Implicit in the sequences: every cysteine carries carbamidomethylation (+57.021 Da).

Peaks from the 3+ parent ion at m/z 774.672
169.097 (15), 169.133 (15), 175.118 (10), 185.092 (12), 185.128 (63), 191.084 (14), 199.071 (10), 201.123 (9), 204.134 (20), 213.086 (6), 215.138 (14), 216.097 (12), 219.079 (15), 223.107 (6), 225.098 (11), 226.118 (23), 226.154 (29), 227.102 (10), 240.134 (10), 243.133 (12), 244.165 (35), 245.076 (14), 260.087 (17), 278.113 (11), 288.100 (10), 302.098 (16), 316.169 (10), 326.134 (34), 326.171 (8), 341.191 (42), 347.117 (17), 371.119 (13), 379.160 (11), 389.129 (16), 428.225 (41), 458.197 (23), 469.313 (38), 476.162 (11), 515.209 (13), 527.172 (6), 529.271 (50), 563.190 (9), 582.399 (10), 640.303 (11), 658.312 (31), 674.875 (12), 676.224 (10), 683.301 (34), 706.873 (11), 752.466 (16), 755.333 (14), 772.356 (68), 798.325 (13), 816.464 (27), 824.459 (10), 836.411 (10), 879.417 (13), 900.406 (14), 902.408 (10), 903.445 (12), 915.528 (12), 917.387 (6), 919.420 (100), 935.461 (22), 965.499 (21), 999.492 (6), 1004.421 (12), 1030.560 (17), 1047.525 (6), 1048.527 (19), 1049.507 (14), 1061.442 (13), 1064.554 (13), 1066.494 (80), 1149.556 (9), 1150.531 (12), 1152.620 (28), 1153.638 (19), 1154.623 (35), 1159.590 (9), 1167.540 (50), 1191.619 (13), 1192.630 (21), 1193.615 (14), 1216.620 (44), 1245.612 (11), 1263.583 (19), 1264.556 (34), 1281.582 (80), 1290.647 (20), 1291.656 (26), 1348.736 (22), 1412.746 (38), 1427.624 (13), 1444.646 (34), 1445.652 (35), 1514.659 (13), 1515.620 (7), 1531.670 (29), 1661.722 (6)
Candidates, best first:
1. AIMSSGDESYNTFFNETSHGK, firm, 99%
Modified residues: none
Chemical formula: C99H144N26O37S
Theoretical neutral mass: 2320.9906 Da
Matched intensity: 44%
Bonds covered: 14 of 20
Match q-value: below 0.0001
From protein: TUBA (MEDL_33613, A0A8S3SH29)
Protein positions: 1043-1063
Protein's organism: Mytilus edulis
Stretches of unproven order: A1-I2, S4-E8, G20-K21
Peak assignments:
ion	m/z
y2	204.134
y3	341.191
y4	428.225
y5	529.271
y6	658.312
y7	772.356
y8	919.420
y9	1066.494
y10	1167.540
y11	1281.582
y12	1444.646
y13	1531.670
b2	185.128
b3	316.169
y6-H2O	640.303
y7-NH3	755.333
y11-H2O	1263.583
y11-NH3	1264.556
y12-NH3	1427.624
y13-NH3	1514.659
int(SGD)	260.087
int(GDE)	302.098
int(SSGD)	347.117
int(YNT)	379.160
int(SGDE)	389.129
y12 iso1	1445.652

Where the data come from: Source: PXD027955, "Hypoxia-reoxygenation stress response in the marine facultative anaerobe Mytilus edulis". The origin of the sample is Mytilus edulis. Conditions of this sample: material: digestive gland mitochondria; extract: phosphoprotein enrichment; treatment: hypoxia-reoxygenation (10 min anoxia, 15 min reoxygenation). The protease used was trypsin. The mass spectrometer was Q Exactive.